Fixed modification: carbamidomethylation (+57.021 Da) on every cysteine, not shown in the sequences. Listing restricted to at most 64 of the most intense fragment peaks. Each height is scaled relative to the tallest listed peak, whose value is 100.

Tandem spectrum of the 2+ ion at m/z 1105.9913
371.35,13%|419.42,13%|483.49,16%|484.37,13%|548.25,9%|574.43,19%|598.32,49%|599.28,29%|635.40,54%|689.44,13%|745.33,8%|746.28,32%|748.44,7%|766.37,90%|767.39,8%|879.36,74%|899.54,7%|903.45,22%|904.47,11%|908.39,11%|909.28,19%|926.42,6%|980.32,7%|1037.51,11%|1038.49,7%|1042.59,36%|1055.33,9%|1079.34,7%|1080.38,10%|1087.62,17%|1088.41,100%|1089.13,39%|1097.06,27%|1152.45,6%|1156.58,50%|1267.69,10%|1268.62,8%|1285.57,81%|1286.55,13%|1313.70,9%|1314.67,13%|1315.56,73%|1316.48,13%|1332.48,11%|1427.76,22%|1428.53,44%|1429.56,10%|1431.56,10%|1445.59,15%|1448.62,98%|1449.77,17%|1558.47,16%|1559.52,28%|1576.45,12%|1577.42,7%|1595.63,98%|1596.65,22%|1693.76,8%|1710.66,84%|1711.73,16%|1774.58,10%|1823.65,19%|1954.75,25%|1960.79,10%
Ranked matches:
- QQMIDFYENYIMSENASK (0.99)
Formula: C96H143N23O33S2; Bonds covered: 13 of 17; From protein: A-factor-processing enzyme (STE23, Q06010); Protein positions: 943-960; Species: Saccharomyces cerevisiae; Order taken from the database: N15-K18
Identified fragments:
371.35,13% unassigned|419.42,13% y4|483.49,16% unassigned|484.37,13% unassigned|548.25,9% y5|574.43,19% unassigned|598.32,49% b5-H2O|599.28,29% unassigned|635.40,54% y6|689.44,13% unassigned|745.33,8% b6-H2O|746.28,32% b6-NH3|748.44,7% y7-H2O|766.37,90% y7|767.39,8% y7 M+1|879.36,74% y8|899.54,7% unassigned|903.45,22% y15-H2O²⁺|904.47,11% unassigned|908.39,11% b7-H2O|909.28,19% b7-NH3|926.42,6% b7|980.32,7% unassigned|1037.51,11% b8-H2O|1038.49,7% unassigned|1042.59,36% y9|1055.33,9% b8|1079.34,7% unassigned|1080.38,10% unassigned|1087.62,17% unassigned|1088.41,100% unassigned|1089.13,39% unassigned|1097.06,27% prec-H2O²⁺|1152.45,6% b9-NH3|1156.58,50% y10|1267.69,10% y11-H2O|1268.62,8% unassigned|1285.57,81% y11|1286.55,13% y11 M+1|1313.70,9% unassigned|1314.67,13% b10-H2O|1315.56,73% b10-NH3|1316.48,13% b10-NH3 M+1|1332.48,11% b10|1427.76,22% b11-H2O|1428.53,44% b11-NH3|1429.56,10% b11-NH3 M+1|1431.56,10% y12-NH3|1445.59,15% b11|1448.62,98% y12|1449.77,17% y12 M+1|1558.47,16% unassigned|1559.52,28% b12-NH3|1576.45,12% b12|1577.42,7% b12 M+1|1595.63,98% y13|1596.65,22% y13 M+1|1693.76,8% y14-NH3|1710.66,84% y14|1711.73,16% y14 M+1|1774.58,10% unassigned|1823.65,19% y15|1954.75,25% y16|1960.79,10% b16-NH3

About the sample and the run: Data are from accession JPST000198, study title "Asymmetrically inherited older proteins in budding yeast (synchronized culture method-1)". Source species: Saccharomyces cerevisiae. The sample: material: mother cells; treatment: alpha-factor synchronization; time: one cell cycle after G1 release; fraction: fraction 3. The proteins had been digested by trypsin. Instrument for these spectra: LTQ Orbitrap. Fragment m/z values are accurate only to about 0.5.